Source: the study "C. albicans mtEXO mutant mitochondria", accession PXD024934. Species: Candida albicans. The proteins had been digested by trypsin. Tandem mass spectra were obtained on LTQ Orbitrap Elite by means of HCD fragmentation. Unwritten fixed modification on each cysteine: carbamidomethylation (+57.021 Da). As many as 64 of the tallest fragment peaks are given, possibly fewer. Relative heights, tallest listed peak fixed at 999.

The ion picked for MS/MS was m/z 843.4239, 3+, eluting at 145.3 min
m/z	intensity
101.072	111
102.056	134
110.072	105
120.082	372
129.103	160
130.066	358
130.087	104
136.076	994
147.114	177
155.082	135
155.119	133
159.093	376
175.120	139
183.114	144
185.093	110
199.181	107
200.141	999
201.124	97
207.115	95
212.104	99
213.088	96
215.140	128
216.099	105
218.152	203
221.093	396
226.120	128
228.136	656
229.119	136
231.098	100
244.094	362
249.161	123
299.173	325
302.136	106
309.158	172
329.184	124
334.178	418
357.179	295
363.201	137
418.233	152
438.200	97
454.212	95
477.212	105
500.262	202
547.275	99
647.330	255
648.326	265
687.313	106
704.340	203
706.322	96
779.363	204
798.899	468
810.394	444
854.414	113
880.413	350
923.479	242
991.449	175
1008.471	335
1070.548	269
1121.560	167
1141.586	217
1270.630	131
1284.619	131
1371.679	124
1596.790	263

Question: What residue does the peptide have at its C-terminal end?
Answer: That is arginine (R).

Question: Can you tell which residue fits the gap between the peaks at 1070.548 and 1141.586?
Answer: Subtraction gives 71.038, which matches the residue mass of alanine (A) (71.037).

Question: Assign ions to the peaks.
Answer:
175.12	y1+
363.20	y3+
500.26	y4+
647.33	y5+
810.39	y6+
923.48	y7+
1070.55	y8+
1141.59	y9+
1270.63	y10+
1371.68	y11+
1596.79	y14+
798.90	y14++
221.09	b2+
334.18	b3+
854.41	y15-H2O++
226.12	internal PGA
302.14	internal ATE
357.18	internal INE
102.06	immonium E
110.07	immonium H
120.08	immonium F
136.08	immonium Y

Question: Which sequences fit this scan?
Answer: YGLINEIEPGATEAFIYFHSTR, very high, 99%
Another precursor seems to contribute: NIAAGNYPSWTAYIQTMTEAEAK/3 at m/z 844.07, with y1+ 147.11, y2+ 218.15, b2+ 228.14, b3+ 299.17, y4+ 418.23, y5+ 547.28, y6+ 648.33, b7+ 704.34, y7+ 779.36, y8+ 880.41, y9+ 1008.47, y10+ 1121.56, y11+ 1284.62